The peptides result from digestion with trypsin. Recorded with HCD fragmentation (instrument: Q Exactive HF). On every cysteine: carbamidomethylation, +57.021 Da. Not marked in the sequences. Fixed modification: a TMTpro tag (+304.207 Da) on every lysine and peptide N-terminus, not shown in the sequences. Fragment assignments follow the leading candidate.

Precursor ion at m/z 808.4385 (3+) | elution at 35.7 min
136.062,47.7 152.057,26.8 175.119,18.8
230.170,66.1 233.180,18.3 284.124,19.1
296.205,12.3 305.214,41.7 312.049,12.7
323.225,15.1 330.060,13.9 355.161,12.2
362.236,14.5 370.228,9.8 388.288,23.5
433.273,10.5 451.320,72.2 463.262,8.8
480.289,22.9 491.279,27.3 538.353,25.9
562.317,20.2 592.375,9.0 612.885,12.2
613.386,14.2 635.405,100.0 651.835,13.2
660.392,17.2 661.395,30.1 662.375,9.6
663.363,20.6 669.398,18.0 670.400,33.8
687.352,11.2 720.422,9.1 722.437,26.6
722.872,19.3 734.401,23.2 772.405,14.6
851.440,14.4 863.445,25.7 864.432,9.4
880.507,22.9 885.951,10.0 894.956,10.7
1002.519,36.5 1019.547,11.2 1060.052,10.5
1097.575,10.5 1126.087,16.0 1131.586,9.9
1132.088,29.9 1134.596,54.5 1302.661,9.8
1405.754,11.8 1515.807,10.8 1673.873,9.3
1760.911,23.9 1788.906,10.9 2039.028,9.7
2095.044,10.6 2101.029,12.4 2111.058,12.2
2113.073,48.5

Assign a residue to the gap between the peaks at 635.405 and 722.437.
Peak-to-peak difference 87.032; matches serine (S), residue mass 87.032.

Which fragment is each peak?
284.12 [int. PGE] | 305.21 [intact tag] | 355.16 [int. PGEA] | 362.24 [b1] | 451.32 [y1] | 491.28 [b2] | 538.35 [y2] | 562.32 [b3] | 635.41 [y3] | 651.84 [b10^2] | 663.36 [b4] | 687.35 [b11^2] | 722.44 [y4] | 722.87 [b12^2] | 734.40 [b5] | 772.41 [b13^2] | 851.44 [b15^2] | 863.45 [b6] | 880.51 [y6] | 885.95 [b16-18^2] | 894.96 [b16^2] | 1002.52 [b7-17] | 1019.55 [b7] | 1302.66 [b10] | 1760.91 [a16] | 1788.91 [b16]

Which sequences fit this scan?
GEATAERPGEAAVASSPSK (99%)

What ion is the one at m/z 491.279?
The ion at m/z 491.279 is b2, corresponding to the first 2 residues (GE), charge 1+.